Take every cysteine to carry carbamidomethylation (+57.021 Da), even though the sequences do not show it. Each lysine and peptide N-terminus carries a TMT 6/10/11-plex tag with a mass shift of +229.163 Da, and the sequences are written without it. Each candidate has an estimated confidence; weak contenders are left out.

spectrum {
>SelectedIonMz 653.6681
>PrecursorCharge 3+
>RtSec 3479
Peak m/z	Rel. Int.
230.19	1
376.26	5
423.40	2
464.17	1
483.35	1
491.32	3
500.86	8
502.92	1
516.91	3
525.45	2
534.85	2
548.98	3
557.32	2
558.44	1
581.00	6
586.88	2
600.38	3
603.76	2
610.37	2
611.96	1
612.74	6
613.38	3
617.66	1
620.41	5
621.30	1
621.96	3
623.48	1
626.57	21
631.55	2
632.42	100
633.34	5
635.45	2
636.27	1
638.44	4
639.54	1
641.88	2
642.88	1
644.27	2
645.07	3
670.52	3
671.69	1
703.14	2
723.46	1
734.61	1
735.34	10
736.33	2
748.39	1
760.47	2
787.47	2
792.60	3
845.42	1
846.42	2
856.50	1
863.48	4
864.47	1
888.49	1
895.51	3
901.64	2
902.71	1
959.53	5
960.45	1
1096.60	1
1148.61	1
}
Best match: SM(ox)PLIGDHQDEDK [98%]
PTMs: oxidation on M2; Elemental formula: C77[13C]8H137N19[15N]2O29S; Calculated monoisotopic mass: 1957.9821 Da; Error: +0.2 ppm; Matched intensity: 23%; Cleavages seen: 7 of 12; Precursor neutral mass: 1957.982 Da; Specificity: one end was not made by the enzyme
Labelled peaks:
376.26: y1
491.32: y2
620.41: y3
735.34: y4
863.48: y5
500.86: y6++
586.88: y8++
959.53: b7
612.74: b9++
670.52: b10++
792.60: b12++
846.42: y5-NH3
621.30: y3 13C
736.33: y4 13C
864.47: y5 13C
960.45: b7 13C

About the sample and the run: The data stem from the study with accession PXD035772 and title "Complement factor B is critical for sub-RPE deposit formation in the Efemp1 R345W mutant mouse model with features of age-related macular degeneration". Sample organism: Mus musculus. Protein cleavage by trypsin. Instrument: Orbitrap Fusion Lumos (fragmentation by CID). Fragment masses are of low resolution, good to about 0.5 m/z.